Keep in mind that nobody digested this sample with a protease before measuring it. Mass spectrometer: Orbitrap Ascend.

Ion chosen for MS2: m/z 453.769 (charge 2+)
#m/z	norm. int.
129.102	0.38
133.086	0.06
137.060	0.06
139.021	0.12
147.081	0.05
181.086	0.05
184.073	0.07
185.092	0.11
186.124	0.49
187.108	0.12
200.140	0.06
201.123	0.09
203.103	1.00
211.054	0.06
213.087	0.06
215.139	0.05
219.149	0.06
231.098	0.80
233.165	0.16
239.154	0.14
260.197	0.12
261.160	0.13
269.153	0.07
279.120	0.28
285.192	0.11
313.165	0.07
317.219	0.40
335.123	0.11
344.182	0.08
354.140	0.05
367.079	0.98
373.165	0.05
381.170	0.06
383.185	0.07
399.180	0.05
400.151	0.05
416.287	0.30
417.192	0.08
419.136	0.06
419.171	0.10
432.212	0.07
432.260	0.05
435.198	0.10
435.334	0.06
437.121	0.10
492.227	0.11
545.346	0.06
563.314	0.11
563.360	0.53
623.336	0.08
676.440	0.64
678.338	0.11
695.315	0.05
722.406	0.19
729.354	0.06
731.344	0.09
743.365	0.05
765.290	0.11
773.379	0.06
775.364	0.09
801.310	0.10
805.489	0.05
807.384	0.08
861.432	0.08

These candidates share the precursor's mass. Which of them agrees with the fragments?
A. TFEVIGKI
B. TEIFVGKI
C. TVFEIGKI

Chosen: B (TEIFVGKI). The counts of b and y ions that match are 3 for A, 8 for B and 4 for C.

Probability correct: 0.99
Ions assigned:
203.103,a2
213.087,b2-H2O
231.098,b2
260.197,y2
285.192,internal-VGK
317.219,y3
344.182,b3
416.287,y4
432.260,internal-FVGK
563.360,y5
676.440,y6
805.489,y7